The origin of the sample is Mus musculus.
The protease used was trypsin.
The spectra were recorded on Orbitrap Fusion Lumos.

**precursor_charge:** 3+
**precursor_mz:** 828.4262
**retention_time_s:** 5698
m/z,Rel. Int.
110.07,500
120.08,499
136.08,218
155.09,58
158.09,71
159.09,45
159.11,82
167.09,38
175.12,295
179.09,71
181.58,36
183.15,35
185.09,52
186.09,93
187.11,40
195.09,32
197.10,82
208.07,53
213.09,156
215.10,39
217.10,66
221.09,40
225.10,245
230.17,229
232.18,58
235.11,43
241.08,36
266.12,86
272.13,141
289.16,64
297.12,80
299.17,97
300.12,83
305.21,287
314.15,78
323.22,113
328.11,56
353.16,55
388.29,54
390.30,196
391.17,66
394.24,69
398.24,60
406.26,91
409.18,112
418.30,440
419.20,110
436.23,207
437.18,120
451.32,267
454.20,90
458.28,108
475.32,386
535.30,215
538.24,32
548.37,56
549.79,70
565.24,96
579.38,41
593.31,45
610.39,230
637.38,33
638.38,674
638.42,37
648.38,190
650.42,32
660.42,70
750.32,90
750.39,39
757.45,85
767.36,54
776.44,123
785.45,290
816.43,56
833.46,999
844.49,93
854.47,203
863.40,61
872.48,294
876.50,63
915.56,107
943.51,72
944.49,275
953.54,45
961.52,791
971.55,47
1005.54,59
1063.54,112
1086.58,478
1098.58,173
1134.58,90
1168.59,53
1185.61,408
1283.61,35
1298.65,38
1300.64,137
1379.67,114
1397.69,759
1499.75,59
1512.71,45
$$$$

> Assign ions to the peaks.
110.07 imm(H); 120.08 imm(F); 136.08 imm(Y); 158.09 y1-NH3; 159.11 int SV-CO; 175.12 y1; 185.09 int DP-CO; 186.09 int QG; 187.11 int SV; 197.10 int SH-CO; 213.09 int DP; 215.10 int VD; 217.10 int FS-H2O; 221.09 int GY; 225.10 int SH; 235.11 int FS; 266.12 int HQ; 272.13 y2-NH3; 289.16 y2; 299.17 int GQI; 300.12 int PDS; 305.21 cleaved tag; 314.15 int QGQ; 328.11 int DPD; 353.16 int SHQ; 390.30 a1; 398.24 int GQIV; 418.30 b1; 419.20 y3-NH3; 436.23 y3; 437.18 int PDSH; 475.32 b2; 535.30 y4; 549.79 y9++; 565.24 int PDSHQ; 593.31 y10++; 610.39 a3; 638.38 b3; 648.38 y5; 757.45 a4; 776.44 y6; 785.45 b4; 816.43 y7-NH3; 833.46 y7; 844.49 a5; 854.47 b5-H2O; 872.48 b5; 944.49 y8-NH3; 953.54 b6-H2O; 961.52 y8; 971.55 b6; 1086.58 b7; 1098.58 y9; 1168.59 y10-NH3; 1185.61 y10; 1283.61 y11-NH3; 1298.65 b9; 1300.64 y11; 1379.67 y12-H2O; 1397.69 y12; 1512.71 y13

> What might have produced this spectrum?
  [+304.2071]-LGYFSVDPDSHQGQIVFNR: very strong, 99%

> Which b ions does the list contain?
b1, b2, b3, b4, b5, b6, b7 and b9.